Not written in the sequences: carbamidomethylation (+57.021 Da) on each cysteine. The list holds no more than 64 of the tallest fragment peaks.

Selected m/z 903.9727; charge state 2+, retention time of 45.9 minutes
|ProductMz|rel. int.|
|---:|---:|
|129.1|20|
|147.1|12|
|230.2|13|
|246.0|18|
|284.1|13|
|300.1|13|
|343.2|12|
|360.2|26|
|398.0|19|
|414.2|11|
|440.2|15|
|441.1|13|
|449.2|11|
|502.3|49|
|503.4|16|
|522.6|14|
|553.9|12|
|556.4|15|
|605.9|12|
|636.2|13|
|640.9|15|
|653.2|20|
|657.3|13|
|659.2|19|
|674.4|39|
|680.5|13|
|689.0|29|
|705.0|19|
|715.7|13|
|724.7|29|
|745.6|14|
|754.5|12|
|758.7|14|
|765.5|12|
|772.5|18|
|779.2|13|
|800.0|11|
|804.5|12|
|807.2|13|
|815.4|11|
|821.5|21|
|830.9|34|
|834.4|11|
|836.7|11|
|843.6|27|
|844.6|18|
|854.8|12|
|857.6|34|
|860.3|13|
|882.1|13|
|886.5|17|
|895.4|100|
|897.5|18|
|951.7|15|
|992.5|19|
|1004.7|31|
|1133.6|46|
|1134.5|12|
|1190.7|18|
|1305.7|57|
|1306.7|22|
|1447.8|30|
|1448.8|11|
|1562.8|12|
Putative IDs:
1) NLRGTTTLFEGDAANVK: 99%
Monoisotopic mass: 1805.9272 Da; Precursor mass error: +2.0 ppm; Cleavages seen: 8 of 16; Species: Methylorubrum extorquens; Neutral mass: 1805.931 Da; Order not fixed by the main ion series: N1-L8, N15-V16
Peak assignments: y1-18 129.1 | y1 147.1 | y3-17 343.2 | y3 360.2 | y4-17 414.2 | y5 502.3 | y5 13C 503.4 | y7-17 657.3 | y7 674.4 | b13(2+) 689.0 | b16(2+) 830.9 | b8 857.6 | prec-18(2+) 895.4 | b9 1004.7 | b10 1133.6 | b10 13C 1134.5 | b11 1190.7 | b12 1305.7 | b12 13C 1306.7 | b14 1447.8 | b14 13C 1448.8 | y15-17 1562.8

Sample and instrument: Biological source: Methylorubrum extorquens PA1. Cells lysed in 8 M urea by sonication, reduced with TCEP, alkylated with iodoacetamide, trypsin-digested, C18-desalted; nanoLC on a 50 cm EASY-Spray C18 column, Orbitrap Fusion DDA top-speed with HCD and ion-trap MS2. Conditions of this sample: strain: PA1; material: bacterial cells. The protease used was trypsin. The peptide ions were fragmented by HCD; the mass spectrometer was Orbitrap Fusion. Fragment m/z values are accurate only to about 0.5.